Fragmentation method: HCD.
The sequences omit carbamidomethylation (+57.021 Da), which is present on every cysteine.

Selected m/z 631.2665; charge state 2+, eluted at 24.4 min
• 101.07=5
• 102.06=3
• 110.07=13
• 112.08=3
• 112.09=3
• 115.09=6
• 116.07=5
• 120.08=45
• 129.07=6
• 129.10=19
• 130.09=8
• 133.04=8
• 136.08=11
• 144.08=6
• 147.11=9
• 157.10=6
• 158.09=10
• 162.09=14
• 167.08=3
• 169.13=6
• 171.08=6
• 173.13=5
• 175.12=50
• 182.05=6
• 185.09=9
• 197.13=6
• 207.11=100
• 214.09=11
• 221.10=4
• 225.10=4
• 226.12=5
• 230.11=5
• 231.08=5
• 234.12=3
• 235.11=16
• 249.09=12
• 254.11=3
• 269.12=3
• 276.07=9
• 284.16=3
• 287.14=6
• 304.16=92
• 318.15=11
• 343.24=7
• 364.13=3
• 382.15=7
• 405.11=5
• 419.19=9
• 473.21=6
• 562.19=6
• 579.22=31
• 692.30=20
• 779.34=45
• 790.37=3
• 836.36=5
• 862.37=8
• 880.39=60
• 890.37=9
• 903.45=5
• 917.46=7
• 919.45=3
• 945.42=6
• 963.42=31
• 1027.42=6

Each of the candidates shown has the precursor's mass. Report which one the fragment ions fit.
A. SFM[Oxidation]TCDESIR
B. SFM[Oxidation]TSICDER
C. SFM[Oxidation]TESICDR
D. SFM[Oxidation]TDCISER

SFM[Oxidation]TSICDER, labeled B.

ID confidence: very strong, 99%
Annotated peaks: imm. E 102.06, imm. R-NH3 112.09, imm. F 120.08, imm. C(cam) 133.04, y1-NH3+ 158.09, y1+ 175.12, a2+ 207.11, int. M[Oxidation]T-CO 221.10, int. M[Oxidation]T-H2O 231.08, b2+ 235.11, int. M[Oxidation]T 249.09, int. CD 276.07, y2-NH3+ 287.14, y2+ 304.16, b3-CH4SO+ 318.15, b3-H2O+ 364.13, b3+ 382.15, int. CDE 405.11, y3+ 419.19, y4-NH3+ 562.19, y4+ 579.22, y5+ 692.30, y6+ 779.34, y7-H2O+ 862.37, y7+ 880.39, y8-CH4SO+ 963.42, y8+ 1027.42